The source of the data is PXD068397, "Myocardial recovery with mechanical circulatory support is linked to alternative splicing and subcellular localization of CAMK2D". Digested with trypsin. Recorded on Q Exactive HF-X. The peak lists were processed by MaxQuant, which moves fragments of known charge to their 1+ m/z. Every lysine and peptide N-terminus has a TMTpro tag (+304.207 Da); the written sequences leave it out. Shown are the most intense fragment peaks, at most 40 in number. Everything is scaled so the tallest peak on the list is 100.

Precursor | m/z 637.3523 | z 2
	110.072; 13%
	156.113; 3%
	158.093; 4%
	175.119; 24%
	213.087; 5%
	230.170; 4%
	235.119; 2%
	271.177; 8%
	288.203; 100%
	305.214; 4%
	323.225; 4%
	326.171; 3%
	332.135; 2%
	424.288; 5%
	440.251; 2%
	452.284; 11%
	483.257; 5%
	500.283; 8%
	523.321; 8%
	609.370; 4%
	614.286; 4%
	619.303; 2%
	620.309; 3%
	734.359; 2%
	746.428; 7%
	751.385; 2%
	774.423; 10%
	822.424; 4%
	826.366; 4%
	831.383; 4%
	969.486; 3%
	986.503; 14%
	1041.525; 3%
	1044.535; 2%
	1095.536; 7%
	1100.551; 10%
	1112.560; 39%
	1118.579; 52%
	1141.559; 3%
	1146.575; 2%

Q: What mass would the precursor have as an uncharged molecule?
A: 1272.690 Da [(m/z − 1.00728) × 2].

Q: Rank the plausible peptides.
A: FANHPDLR - confident

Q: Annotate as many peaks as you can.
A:
m/z 110.072: immonium H
m/z 158.093: y1-NH3
m/z 175.119: y1
m/z 213.087: internal PD
m/z 235.119: internal HP
m/z 271.177: y2-NH3
m/z 288.203: y2
m/z 305.214: tag ion
m/z 326.171: internal PDL
m/z 424.288: a1
m/z 452.284: b1
m/z 483.257: y4-NH3
m/z 500.283: y4
m/z 523.321: b2
m/z 609.370: a3
m/z 734.359: y6-NH3
m/z 746.428: a4
m/z 751.385: y6
m/z 774.423: b4
m/z 822.424: y7
m/z 969.486: b6-NH3
m/z 986.503: b6

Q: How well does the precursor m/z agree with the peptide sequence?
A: The expected m/z is 637.3523, making the error +0.1 ppm.

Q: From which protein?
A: NADH dehydrogenase [ubiquinone] iron-sulfur protein 3, mitochondrial (NDUFS3, O75489), residues 178 to 185.